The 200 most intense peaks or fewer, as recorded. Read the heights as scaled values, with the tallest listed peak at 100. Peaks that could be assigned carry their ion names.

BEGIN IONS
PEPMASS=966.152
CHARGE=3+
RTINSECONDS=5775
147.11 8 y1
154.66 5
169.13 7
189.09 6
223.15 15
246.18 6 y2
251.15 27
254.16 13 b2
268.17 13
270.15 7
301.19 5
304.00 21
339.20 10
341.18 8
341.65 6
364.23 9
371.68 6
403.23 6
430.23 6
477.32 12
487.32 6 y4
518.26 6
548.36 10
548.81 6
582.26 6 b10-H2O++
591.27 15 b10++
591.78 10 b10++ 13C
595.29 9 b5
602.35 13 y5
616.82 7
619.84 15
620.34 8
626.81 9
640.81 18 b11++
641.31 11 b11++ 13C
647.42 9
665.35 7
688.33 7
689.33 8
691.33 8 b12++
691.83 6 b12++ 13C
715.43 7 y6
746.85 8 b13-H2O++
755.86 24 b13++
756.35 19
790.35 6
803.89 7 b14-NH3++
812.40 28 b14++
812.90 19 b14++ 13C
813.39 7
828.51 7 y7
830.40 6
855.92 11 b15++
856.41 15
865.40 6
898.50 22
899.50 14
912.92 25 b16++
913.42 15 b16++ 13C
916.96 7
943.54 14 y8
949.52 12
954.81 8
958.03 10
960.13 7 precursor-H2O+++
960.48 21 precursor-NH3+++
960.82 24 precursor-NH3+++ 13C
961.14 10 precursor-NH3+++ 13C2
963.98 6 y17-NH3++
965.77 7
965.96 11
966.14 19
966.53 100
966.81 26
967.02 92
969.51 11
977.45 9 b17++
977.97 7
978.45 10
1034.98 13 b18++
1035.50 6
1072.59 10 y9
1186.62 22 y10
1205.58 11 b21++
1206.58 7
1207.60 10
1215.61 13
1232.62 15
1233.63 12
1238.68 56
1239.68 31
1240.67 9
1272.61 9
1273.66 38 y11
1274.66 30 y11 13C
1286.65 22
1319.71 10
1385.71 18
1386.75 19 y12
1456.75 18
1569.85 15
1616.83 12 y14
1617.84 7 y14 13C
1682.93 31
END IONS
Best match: PRPEDKDDLDVTELSNEDLLDQLVK (confidence 99%)
Formula: C123H202N32O48
Theoretical neutral mass: 2895.4349 Da
Matched intensity: 36%
Precursor neutral mass: 2895.434 Da
Order not shown by the fragments: P1-R2, P3-D5, K6-D10, Q22-L23

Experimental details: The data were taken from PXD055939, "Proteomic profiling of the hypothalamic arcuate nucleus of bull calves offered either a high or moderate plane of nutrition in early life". The sample under study is from Bos taurus. Experimental condition: material: hypothalamic arcuate nucleus. The proteins were cleaved with trypsin. Recorded with HCD fragmentation (instrument: Q Exactive HF).